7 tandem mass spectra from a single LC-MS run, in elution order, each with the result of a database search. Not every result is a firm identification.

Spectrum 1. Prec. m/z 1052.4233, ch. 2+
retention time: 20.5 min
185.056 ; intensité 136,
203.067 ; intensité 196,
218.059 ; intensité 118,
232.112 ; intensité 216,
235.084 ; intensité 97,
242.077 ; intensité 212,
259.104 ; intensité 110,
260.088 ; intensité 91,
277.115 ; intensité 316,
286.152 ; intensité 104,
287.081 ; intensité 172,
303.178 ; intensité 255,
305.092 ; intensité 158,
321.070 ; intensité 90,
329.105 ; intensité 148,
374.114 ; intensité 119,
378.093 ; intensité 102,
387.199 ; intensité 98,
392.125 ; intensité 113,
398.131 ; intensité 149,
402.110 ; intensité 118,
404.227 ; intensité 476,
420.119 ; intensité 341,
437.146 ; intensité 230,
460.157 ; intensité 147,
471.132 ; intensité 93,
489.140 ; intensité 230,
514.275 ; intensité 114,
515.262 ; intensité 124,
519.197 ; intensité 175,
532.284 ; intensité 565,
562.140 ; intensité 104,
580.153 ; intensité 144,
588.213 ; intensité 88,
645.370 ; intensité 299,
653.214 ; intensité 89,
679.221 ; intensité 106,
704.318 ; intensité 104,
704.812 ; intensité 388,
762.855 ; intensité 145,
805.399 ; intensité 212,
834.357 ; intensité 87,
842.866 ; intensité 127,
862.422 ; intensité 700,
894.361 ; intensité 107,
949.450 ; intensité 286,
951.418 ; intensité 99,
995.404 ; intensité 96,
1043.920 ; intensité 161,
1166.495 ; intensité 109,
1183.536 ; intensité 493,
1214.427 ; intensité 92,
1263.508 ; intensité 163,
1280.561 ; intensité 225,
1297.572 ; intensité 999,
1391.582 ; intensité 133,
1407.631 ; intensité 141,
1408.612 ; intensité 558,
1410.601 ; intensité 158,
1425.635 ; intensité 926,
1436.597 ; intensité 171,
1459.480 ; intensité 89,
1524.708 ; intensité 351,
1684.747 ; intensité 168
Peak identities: y2 +QR 303.178; y3 +T 404.227; y4 +Q 532.284; y5 +I 645.370; y6 +C(cam) 805.399; y7 +G 862.422; y8 +S 949.450; y10 +D(-h2o)H 1183.536; y11 +N 1297.572; y12 +Q 1425.635; y13 +V 1524.708; y13²⁺ 762.855; y14 +C(cam) 1684.747; y14²⁺ 842.866; b2 +DS 203.067; b3 +G 260.088; b4 +C(cam) 420.119; b5 +C(cam) 580.153; b6 +V 679.221; b13 1459.480; y2-NH3 286.152; y3-NH3 387.199; y4-H2O 514.275; y4-NH3 515.262; y10-NH3 1166.495; y12-H2O 1407.631; y12-NH3 1408.612; y12-H2O²⁺ 704.318; y12-NH3²⁺ 704.812; y14-NH3²⁺ 834.357; b2-H2O 185.056; b3-H2O 242.077; b4-H2O 402.110; b5-H2O 562.140; a4 392.125; prec-NH3²⁺ 1043.920; int GC(cam) 218.059; int D(-h2o)H 235.084; int SGC(cam)-H2O 287.081; int SGC(cam) 305.092; int C(cam)C(cam) 321.070; int GC(cam)C(cam) 378.093
Best match: DSGC(cam)C(cam)VQND(-h2o)HSGC(cam)IQTQR
Certainty: 85%
Mass error: +0.2 ppm

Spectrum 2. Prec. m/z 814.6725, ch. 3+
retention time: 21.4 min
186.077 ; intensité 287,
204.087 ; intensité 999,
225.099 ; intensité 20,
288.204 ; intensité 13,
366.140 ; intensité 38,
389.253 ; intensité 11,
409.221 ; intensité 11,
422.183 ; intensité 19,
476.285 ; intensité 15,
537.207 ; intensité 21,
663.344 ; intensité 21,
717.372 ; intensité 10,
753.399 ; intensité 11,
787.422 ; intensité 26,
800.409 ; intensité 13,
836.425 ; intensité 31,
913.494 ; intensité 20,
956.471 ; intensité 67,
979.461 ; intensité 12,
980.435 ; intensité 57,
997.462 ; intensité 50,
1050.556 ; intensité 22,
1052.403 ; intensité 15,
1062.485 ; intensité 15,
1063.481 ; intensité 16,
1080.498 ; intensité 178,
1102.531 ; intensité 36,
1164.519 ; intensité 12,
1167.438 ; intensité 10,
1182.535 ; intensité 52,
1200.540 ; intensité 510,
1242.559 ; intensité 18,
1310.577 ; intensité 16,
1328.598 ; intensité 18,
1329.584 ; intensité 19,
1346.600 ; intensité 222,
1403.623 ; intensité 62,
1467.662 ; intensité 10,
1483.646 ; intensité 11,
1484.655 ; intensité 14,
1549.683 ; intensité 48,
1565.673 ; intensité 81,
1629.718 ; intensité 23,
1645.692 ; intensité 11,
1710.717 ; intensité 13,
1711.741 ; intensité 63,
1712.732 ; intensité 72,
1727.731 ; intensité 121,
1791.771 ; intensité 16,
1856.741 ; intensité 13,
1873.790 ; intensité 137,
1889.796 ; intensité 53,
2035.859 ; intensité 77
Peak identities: y3 +C(cam)SR 422.183; y4 +D 537.207; b2 +HS 225.099; b4 +LA 409.221
Best match: HSLALGSATEDKDSM(ox)ETDDC(cam)SR picked at isotope +1
Certainty: 60%

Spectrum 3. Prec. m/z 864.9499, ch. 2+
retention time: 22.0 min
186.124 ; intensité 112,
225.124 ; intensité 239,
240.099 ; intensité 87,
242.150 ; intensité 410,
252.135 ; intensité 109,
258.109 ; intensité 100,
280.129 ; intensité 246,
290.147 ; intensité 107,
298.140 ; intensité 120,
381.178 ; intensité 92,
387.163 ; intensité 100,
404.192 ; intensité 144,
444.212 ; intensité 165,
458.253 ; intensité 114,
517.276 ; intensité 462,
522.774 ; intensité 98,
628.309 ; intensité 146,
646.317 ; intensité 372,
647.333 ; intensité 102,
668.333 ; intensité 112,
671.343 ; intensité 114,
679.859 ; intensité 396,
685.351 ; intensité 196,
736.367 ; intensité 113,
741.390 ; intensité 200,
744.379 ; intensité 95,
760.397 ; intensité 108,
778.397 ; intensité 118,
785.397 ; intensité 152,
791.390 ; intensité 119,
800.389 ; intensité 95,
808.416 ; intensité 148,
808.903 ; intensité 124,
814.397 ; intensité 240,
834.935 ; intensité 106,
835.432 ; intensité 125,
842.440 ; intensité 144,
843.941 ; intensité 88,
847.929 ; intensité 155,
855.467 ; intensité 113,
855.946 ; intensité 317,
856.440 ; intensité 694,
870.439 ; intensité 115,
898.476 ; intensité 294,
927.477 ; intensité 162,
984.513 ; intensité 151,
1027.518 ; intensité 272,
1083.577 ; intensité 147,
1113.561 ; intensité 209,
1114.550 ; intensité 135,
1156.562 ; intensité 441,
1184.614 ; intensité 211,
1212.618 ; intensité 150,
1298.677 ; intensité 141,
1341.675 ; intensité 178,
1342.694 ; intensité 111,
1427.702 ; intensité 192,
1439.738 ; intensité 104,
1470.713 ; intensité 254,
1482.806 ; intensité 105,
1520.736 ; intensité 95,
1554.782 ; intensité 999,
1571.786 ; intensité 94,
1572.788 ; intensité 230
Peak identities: y2 +DR 290.147; y3 +N 404.192; y4 +L 517.276; y5 +E 646.317; y7²⁺ +LR 458.253; y8²⁺ +E 522.774; y10²⁺ +K(cam)E 679.859; y11²⁺ +E 744.379; y12²⁺ +Q 808.416; b2 +LQ 242.150; b5 +EK(cam)E 685.351; b6 +E 814.397; b7 +L 927.477; b8 +R 1083.577; b9 +E 1212.618; b11 +LN 1439.738; b12 +D 1554.782; y3-NH3 387.163; y5-H2O 628.309; y6-NH3 785.397; y7-NH3 898.476; y8-NH3 1027.518; y9-NH3 1156.562; y10-NH3 1341.675; y10-NH3²⁺ 671.343; y11-NH3 1470.713; b2-NH3 225.124; b5-NH3 668.333; prec-H2O²⁺ 855.946; prec-NH3²⁺ 856.440; int QE-H2O 240.099; int QE 258.109; int EK(cam)E 444.212
Best match: LQEK(cam)EELRELNDR
Certainty: 75%

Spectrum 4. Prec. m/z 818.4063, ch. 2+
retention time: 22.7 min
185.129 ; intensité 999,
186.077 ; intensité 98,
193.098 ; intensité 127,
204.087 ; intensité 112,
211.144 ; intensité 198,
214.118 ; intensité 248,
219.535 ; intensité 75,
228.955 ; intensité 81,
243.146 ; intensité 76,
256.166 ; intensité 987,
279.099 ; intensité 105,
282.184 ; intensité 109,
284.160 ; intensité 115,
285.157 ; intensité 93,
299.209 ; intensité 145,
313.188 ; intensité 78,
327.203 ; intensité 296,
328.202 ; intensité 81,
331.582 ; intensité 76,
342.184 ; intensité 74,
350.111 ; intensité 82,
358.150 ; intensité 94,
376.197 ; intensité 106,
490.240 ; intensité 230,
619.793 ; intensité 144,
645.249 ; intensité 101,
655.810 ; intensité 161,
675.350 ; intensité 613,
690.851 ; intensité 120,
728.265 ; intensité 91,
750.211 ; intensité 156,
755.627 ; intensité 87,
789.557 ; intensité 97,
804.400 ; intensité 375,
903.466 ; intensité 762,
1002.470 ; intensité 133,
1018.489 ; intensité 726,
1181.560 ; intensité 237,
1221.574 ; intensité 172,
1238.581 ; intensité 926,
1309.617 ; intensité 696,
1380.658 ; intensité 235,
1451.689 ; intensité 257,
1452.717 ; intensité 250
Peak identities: y3 +NSR 376.197; y4 +N 490.240; y5 +K(cam) 675.350; y6 +E 804.400; y7 +V 903.466; y8 +D 1018.489; y9 +Y 1181.560; y10 +G 1238.581; y10²⁺ 619.793; y11 +A 1309.617; y12 +A 1380.658; y13 +A 1451.689; b2 +AL 185.129; b3 +A 256.166; b4 +A 327.203; a4 299.209; int AAA 214.118; int YD 279.099
Best match: ALAAAGYDVEK(cam)NNSR
Certainty: 75%

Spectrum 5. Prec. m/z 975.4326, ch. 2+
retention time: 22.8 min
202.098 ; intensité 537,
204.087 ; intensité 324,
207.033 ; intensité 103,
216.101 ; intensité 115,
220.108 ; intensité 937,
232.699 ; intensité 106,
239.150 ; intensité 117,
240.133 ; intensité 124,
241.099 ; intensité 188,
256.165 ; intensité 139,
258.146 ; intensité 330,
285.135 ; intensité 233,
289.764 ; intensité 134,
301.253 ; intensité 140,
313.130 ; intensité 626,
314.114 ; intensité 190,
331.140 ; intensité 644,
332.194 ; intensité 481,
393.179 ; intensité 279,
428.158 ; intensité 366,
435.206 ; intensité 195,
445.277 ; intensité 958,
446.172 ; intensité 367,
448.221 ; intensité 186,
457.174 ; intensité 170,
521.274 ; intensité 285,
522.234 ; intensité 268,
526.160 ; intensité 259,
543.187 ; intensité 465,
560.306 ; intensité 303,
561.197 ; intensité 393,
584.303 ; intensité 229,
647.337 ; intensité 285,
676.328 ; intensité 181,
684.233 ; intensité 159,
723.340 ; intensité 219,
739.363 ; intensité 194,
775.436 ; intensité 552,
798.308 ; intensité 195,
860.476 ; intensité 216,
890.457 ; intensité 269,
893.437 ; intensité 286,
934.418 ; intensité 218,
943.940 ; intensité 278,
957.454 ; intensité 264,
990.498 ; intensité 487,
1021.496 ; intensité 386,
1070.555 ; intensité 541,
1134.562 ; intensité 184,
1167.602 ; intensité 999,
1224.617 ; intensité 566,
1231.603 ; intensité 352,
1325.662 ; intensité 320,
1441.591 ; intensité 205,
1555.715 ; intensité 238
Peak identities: y3 +GQK 332.194; y4 +L 445.277; y5 +D 560.306; y6 +S 647.337; y7 +K 775.436; y8 +D 890.457; y10 +PM(ox) 1134.562; y11 +P 1231.603; b2 +W(ox)Q 331.140; b3 +D 446.172; b4 +D 561.197; y2-NH3 258.146; y10-CH4SO 1070.555; y11-CH4SO 1167.602; b2-H2O 313.130; b2-NH3 314.114; b3-H2O 428.158; b4-H2O 543.187; b7-H2O 798.308; b13-CH4SO 1441.591; int PPM(ox)D 457.174
Best match: W(ox)QDDTGPPM(ox)DKSDLGQK
Certainty: 65%
Other possibilities: W(ox)QDDTGPP(ox)MDKSDLGQK [5%]
The site of the modification is ambiguous.

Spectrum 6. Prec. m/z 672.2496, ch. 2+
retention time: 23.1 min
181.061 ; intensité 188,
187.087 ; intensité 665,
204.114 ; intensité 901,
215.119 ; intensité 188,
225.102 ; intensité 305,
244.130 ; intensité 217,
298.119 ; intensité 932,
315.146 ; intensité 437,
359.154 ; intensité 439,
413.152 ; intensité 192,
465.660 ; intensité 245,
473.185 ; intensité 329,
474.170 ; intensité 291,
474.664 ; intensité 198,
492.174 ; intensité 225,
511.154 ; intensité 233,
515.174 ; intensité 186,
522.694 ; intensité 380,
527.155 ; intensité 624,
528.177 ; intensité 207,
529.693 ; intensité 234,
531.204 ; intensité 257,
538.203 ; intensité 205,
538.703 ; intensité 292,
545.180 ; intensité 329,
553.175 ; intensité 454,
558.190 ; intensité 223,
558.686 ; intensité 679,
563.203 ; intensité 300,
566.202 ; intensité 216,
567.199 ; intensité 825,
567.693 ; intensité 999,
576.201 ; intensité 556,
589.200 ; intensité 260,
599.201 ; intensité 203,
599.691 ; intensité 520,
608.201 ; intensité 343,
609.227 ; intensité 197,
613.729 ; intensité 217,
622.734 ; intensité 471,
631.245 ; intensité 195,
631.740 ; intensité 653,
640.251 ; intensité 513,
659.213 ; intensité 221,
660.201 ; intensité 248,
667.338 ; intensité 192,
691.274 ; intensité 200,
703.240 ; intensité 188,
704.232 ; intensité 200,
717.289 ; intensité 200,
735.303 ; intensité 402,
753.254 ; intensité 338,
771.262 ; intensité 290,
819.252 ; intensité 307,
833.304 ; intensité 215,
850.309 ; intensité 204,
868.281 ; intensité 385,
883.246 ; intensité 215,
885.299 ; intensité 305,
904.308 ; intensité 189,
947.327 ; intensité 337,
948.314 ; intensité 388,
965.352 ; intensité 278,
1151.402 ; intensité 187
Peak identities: -
Best match: none found

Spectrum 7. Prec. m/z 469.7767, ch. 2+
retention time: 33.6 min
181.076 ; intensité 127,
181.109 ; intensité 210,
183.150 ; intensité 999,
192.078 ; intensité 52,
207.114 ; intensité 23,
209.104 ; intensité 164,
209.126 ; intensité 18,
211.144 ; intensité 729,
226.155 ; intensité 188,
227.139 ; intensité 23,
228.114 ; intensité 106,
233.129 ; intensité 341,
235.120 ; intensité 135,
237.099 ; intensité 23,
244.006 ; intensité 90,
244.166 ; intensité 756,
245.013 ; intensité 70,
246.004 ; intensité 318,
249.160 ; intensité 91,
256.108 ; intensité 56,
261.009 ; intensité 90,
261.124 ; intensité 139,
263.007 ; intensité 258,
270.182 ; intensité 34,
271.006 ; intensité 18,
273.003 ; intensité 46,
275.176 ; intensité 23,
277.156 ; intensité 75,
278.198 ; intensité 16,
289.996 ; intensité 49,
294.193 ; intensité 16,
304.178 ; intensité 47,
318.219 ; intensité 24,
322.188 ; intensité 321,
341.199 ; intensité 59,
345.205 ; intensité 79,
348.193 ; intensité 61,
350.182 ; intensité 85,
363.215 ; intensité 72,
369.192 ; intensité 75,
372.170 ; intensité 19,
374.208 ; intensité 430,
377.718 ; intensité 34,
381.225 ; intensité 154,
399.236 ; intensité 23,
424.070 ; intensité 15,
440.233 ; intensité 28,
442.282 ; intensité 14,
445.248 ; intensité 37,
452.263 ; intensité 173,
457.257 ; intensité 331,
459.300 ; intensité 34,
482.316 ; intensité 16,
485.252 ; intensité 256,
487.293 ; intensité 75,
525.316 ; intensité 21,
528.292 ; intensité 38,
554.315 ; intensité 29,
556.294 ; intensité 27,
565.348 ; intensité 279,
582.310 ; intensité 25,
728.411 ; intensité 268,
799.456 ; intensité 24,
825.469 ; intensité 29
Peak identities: y2 +PK 244.166; y3 +H 381.225; y4 +A 452.263; y5 +I 565.348; y6 +Y 728.411; y7 +A 799.456; b2 +(+26)-LA 211.144; b3 +Y 374.208; b4 +I 487.293; y2-H2O 226.155; y2-NH3 227.139; y3-H2O 363.215; a2 183.150; a4 459.300; int AH-CO 181.109; int AH 209.104; int HP 235.120; int YI-CO 249.160; int YI 277.156; int IAH 322.188; int AYI 348.193; int YIAH 485.252
Best match: (+26)-LAYIAHPK
Certainty: 90%
Mass error: +0.3 ppm

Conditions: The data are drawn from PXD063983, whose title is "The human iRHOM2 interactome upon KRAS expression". Organism(s): Homo sapiens. Sample details: material: cells (anti-HA immunoprecipitate); genotype: HA-iRhom2 wild type; treatment: KRAS G12V expression; medium: DMEM high glucose with 10% FBS; extract: anti-HA pull-down, on-bead tryptic digest. Proteolysis: trypsin. Fragmentation was carried out by HCD, with Q Exactive as the instrument.